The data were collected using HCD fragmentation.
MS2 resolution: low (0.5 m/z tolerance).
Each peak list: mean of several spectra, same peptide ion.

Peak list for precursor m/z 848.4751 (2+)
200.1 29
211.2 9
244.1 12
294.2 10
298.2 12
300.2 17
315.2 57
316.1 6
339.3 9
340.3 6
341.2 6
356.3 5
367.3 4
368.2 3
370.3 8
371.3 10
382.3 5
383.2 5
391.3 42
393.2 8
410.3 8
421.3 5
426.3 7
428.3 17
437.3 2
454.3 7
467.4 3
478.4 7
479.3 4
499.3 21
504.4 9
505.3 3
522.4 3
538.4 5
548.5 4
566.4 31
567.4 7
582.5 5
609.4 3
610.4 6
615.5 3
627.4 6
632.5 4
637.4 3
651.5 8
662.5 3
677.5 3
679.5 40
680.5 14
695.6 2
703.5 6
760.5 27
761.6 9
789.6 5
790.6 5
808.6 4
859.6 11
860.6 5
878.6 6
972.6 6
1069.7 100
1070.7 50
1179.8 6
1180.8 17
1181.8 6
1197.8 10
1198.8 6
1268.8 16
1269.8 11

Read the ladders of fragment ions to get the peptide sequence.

The precursor, m/z 848.4751 with charge state 2+, has neutral mass 1694.936 Da.

The y-ion series, read from the C-terminus, with a start of 19.018 (water plus a proton):
y2 294.2: +275.2 = perhaps F + K/Q, or K/Q + M(+15.99) (order unknown)
y3 391.3: +97.1 = P
y4 504.4: +113.1 = L/I
y5 632.5: +128.1 = K/Q
y6 703.5: +71.0 = A
y7 760.5: +57.0 = G
y8 859.6: +99.1 = V
y9 972.6: +113.0 = L/I
y10 1069.7: +97.1 = P
y11 1197.8: +128.1 = K/Q
y12 1268.8: +71.0 = A
From the final y ion to the whole peptide (MH+): 427.1 = unidentified residues

The b ions, taken from the N-terminus, build up from a proton (1.007):
b2 200.1: +199.1 = perhaps A + K/Q (order unknown)
b3 315.2: +115.1 = D
b4 428.3: +113.1 = L/I
b5 499.3: +71.0 = A
b6 627.4: +128.1 = K/Q

So far the sequence reads (199.1 Da)DLA(K/Q)PLVGA(K/Q)LP(275.2 Da), with masses in place of the unread parts. Mass does not tell L from I, so L stands for either.

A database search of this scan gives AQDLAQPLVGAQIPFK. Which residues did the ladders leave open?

AQ weighs 199.096, for the gap of 199.1.
FK weighs 275.163, for the gap of 275.2.
Total: 1694.936 Da calculated, 1694.936 Da from the precursor.

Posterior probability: 0.99
Peak assignments: 1069.7 y10 | 315.2 b3 | 1070.7 y10 isotope | 391.3 y3 | 200.1 b2 | 760.5 y7 | 499.3 b5 | 1180.8 y11-17 | 428.3 b4 | 1268.8 y12 | 298.2 b3-17 | 859.6 y8 | 1269.8 y12 isotope | 1197.8 y11 | 294.2 y2 | 504.4 y4 | 761.6 y7 isotope | 410.3 b4-18 | 627.4 b6 | 1181.8 y11-17 isotope | 610.4 b6-17 | 972.6 y9 | 703.5 y6 | 1198.8 y11 isotope | 860.6 y8 isotope | 632.5 y5 | 609.4 b6-18 | 505.3 y4 isotope | 615.5 y5-17